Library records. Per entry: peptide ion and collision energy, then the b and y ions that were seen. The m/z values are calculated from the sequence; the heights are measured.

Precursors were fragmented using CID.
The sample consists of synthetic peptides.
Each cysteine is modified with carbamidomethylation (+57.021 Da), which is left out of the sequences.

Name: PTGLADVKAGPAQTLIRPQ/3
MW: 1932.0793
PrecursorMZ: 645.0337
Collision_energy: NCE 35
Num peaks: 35
199.108 3 b2
244.129 3 y2
256.129 4 b3
369.213 8 b4
400.230 7 y3
428.256 1 y7^2+
440.250 6 b5
455.753 1 b10^2+
512.301 4 y9^2+
513.314 23 y4
540.812 2 y10^2+
555.277 11 b6
576.330 1 y11^2+
603.828 6 b13^2+
626.398 17 y5
654.346 6 b7
689.912 46 y13^2+
710.893 7 b15^2+
727.446 17 y6
747.425 41 y14^2+
767.435 6 b16^2+
782.944 86 y15^2+
839.486 11 y16^2+
845.486 10 b17^2+
853.478 3 b9
855.505 6 y7
867.997 100 y17^2+
894.012 5 b18^2+
910.499 7 b10
918.521 36 y18^2+
926.542 2 y8
1023.595 3 y9
1078.589 2 b12
1080.616 5 y10
1151.653 4 y11

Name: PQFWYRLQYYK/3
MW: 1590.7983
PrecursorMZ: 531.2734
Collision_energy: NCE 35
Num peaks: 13
226.119 12 b2
310.176 2 y2
373.187 3 b3
435.745 1 y6^2+
473.239 2 y3
517.277 4 y7^2+
560.290 4 b8^2+
610.317 8 y8^2+
641.822 8 b9^2+
683.851 100 y9^2+
714.382 2 y5
723.354 4 b10^2+
747.880 34 y10^2+

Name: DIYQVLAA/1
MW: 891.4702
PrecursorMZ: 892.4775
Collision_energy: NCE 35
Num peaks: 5
520.240 3 b4
619.309 16 b5
664.366 1 y6
732.393 39 b6
803.430 100 b7

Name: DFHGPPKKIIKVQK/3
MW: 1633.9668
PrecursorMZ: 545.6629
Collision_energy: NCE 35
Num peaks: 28
229.095 2 b4^2+
263.103 2 b2
275.171 2 y2
364.755 3 y6^2+
374.240 6 y3
390.195 3 b7^2+
400.162 22 b3
428.803 26 y7^2+
454.243 16 b8^2+
457.183 12 b4
492.850 4 y8^2+
502.335 16 y4
510.785 24 b9^2+
554.236 5 b5
567.327 7 b10^2+
589.903 33 y10^2+
615.419 23 y5
618.414 100 y11^2+
631.374 8 b11^2+
651.289 6 b6
680.909 9 b12^2+
686.943 36 y12^2+
728.503 28 y6
744.938 26 b13^2+
760.477 2 y13^2+
779.383 18 b7
856.598 7 y7
907.478 2 b8

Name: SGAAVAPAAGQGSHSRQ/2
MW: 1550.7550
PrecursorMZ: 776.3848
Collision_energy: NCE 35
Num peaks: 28
287.135 5 b4
386.203 9 b5
390.210 2 y3
457.241 13 b6
527.268 7 y4
548.268 36 y11^2+
554.293 3 b7
583.787 33 y12^2+
614.300 2 y5
625.330 4 b8
633.321 9 y13^2+
668.839 4 y14^2+
671.322 5 y6
696.367 8 b9
703.350 24 b16^2+
704.358 9 y15^2+
732.869 6 y16^2+
753.389 4 b10
799.381 2 y7
856.402 19 y8
881.448 3 b11
927.439 6 y9
998.476 2 y10
1025.501 4 b13
1095.529 100 y11
1162.560 4 b14
1166.566 43 y12
1265.635 2 y13

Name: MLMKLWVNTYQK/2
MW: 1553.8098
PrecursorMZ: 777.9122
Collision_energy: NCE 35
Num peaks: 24
245.132 5 b2
275.171 3 y2
376.172 8 b3
438.235 5 y3
504.267 13 b4
539.282 9 y4
559.298 8 b9^2+
590.330 22 y9^2+
617.351 36 b5
653.325 28 y5
655.850 38 y10^2+
704.859 3 b11^2+
712.392 7 y11^2+
752.394 37 y6
803.431 17 b6
902.499 23 b7
938.473 100 y7
1016.542 5 b8
1051.557 74 y8
1117.590 6 b9
1179.652 15 y9
1280.653 6 b10
1310.693 8 y10
1408.712 6 b11

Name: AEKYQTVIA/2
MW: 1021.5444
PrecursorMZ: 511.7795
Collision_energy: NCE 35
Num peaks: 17
201.087 7 b2
203.139 28 y2
302.207 1 y3
329.182 11 b3
403.255 9 y4
410.714 23 b7^2+
411.740 2 y7^2+
467.256 100 b8^2+
476.261 1 y8^2+
492.245 4 b4
531.314 1 y5
620.304 15 b5
694.377 5 y6
721.352 6 b6
820.420 78 b7
822.472 12 y7
933.504 3 b8

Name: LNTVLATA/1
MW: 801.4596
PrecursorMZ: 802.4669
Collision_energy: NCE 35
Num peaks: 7
329.182 5 b3
428.250 18 b4
541.334 32 b5
575.340 4 y6
612.372 90 b6
689.383 8 y7
713.419 100 b7